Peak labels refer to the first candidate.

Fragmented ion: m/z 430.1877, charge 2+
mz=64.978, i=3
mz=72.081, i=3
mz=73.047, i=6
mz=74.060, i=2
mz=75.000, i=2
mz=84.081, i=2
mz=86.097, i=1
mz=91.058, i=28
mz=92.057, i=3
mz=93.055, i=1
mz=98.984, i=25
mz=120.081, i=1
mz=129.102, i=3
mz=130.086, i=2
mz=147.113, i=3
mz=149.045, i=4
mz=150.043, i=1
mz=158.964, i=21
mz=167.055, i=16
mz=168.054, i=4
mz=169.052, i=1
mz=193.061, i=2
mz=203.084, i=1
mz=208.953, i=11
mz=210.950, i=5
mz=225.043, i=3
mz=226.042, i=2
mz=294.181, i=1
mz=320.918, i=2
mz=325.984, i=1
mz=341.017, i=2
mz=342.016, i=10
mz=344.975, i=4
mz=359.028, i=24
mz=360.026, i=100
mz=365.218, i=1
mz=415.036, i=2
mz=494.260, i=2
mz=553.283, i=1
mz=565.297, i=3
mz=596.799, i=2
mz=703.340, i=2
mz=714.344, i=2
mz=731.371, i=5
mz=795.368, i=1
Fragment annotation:
mz,ion
147.113,y1 +K
294.181,y2 +F
365.218,y3 +A
494.260,y4 +E
565.297,y5 +A
129.102,y1-H2O
130.086,y1-NH3
84.081,imm(K-NH3)
120.081,imm(F)
Shortlist:
* M(ox)M(ox)AEAFK (prob. 90%)
Modified residues: oxidation on M1 and oxidation on M2; Elemental formula: C36H58N8O12S2; Mass error: -0.8 ppm; Species: Nitrososphaera viennensis; Observed mass: 858.361 Da

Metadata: Derived from Nitrososphaera viennensis EN76. Conditions of this sample: strain: EN76; material: membrane fraction; medium: freshwater medium with ammonium chloride and pyruvate; setting: continuous bioreactor culture; extract: n-dodecyl-beta-D-maltoside solubilised membrane proteins, gel bands. Enzyme: trypsin. Source instrument: Q Exactive HF. Fragments with a clear isotope pattern were recalculated as singly charged ions.